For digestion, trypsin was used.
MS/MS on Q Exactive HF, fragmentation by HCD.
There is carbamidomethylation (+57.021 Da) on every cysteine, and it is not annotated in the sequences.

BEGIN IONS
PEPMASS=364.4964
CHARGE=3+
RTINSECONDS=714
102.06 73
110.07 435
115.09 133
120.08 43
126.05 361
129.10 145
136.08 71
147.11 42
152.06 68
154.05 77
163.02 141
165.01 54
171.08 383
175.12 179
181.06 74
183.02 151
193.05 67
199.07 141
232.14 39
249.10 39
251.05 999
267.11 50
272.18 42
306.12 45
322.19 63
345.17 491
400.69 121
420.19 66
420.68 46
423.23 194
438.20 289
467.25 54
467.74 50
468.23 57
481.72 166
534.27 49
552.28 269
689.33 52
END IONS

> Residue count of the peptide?
9 residues long.

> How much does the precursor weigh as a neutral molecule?
The expression (m/z − 1.00728) × 3 evaluates to 1090.467 Da.

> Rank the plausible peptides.
* ESGEHETFR, probability 0.99

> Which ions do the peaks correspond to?
102.06 = a1, 110.07 = H immonium, 120.08 = F immonium, 175.12 = y1, 199.07 = b2-H2O, 249.10 = int EH-H2O, 267.11 = int EH, 322.19 = y2, 345.17 = y5++, 400.69 = y6-H2O++, 423.23 = y3, 438.20 = y7++, 481.72 = y8++, 534.27 = y4-H2O, 552.28 = y4, 689.33 = y5